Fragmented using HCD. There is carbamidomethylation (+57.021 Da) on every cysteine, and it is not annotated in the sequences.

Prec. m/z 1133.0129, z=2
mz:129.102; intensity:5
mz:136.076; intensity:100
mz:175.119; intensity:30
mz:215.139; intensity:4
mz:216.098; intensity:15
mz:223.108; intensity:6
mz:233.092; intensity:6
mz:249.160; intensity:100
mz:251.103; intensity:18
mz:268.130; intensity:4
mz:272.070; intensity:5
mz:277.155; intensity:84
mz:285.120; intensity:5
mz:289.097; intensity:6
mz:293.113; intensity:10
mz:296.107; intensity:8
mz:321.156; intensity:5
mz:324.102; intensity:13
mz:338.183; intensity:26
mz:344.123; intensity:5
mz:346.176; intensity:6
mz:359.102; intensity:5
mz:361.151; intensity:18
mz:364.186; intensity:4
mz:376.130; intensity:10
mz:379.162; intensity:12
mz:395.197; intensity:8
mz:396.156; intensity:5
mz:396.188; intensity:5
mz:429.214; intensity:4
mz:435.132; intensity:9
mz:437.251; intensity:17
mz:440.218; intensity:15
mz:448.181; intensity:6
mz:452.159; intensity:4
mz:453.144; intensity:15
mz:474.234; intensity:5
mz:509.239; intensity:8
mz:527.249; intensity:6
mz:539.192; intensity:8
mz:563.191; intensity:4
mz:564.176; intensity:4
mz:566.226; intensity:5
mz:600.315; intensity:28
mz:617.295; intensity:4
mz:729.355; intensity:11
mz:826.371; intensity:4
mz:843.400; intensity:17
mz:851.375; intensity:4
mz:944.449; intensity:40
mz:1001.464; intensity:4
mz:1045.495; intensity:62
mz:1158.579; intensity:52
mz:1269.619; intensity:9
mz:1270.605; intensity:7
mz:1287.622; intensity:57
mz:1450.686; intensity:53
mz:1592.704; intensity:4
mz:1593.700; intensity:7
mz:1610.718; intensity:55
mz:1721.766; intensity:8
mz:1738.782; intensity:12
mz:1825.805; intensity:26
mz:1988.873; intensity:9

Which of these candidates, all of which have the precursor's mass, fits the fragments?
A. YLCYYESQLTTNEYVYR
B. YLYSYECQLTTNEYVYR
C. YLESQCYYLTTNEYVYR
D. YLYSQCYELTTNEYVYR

Choose D, YLYSQCYELTTNEYVYR.

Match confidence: 99%
Identified fragments: y(1) +R (175.119); y(2) +Y (338.183); y(3) +V (437.251); y(4) +Y (600.315); y(5) +E (729.355); y(6) +N (843.400); y(7) +T (944.449); y(8) +T (1045.495); y(9) +L (1158.579); y(10) +E (1287.622); y(11) +Y (1450.686); y(12) +C (1610.718); y(13) +Q (1738.782); y(14) +S (1825.805); y(15) +Y (1988.873); b(2) +YL (277.155); b(3) +Y (440.218); b(4) +S (527.249); y(2)-NH3 (321.156); y(6)-NH3 (826.371); y(10)-H2O (1269.619); y(10)-NH3 (1270.605); y(12)-H2O (1592.704); y(12)-NH3 (1593.700); b(4)-H2O (509.239); a(2) (249.160); int LT (215.139); int SQ (216.098); int YS-CO (223.108); int YS-H2O (233.092); int YS (251.103); int QC (289.097); int YE (293.113); int CY-CO (296.107); int CY (324.102); int LYS-H2O (346.176); int YSQ-H2O (361.151); int LYS (364.186); int SQC (376.130); int YSQ (379.162); int CYE-H2O (435.132); int QCY (452.159); int CYE (453.144); int YSQC (539.192); int CYEL (566.226); immonium Y (136.076)